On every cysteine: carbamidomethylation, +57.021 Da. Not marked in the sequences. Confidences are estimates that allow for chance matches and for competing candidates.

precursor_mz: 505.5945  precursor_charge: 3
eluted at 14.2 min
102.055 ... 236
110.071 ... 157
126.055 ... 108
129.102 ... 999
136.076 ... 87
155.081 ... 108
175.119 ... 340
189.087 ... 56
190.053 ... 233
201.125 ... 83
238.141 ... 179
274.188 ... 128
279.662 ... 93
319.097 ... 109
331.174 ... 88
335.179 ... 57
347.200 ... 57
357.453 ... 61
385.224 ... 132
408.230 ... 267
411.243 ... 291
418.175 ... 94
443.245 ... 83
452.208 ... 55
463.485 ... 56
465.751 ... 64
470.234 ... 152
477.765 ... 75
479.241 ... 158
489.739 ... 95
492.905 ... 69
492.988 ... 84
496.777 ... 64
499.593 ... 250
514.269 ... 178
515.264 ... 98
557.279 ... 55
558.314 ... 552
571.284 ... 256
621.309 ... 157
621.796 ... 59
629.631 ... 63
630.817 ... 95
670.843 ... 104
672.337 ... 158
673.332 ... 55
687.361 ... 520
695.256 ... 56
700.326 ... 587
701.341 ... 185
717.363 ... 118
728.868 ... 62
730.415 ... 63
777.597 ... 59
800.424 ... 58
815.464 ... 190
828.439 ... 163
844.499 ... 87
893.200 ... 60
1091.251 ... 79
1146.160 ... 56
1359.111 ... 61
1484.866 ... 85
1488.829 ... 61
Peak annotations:
175.119  y1
274.188  y2
411.243  y3
558.314  y4
279.662  y4 2+
687.361  y5
815.464  y6
408.230  y6 2+
385.224  b3
514.269  b4
571.284  b5
700.326  b6
479.241  b8 2+
621.309  b10 2+
670.843  b11 2+
335.179  y5-H2O 2+
557.279  y9-NH3 2+
621.796  y10-NH3 2+
470.234  b8-H2O 2+
672.337  a6
499.593  prec-H2O 3+
102.055  imm(E)
110.071  imm(H)
Peptide: RVEEGEKEFHVR (confidence 99%)
Calculated mass: 1513.7637 Da | Mass error: -1.4 ppm | Intensity explained: 53% | Cleavages seen: 9 of 11 | Protein match: Platelet-activating factor acetylhydrolase 2, cytoplasmic (PAFAH2, Q99487) | Position in protein: 170-181 | Taxon: Homo sapiens | Observed mass: 1513.762 Da | Stretches of unproven order: R1-E3

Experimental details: The analysed material came from Homo sapiens. The protein sample was treated with trypsin for digestion. Spectra were acquired by HCD fragmentation.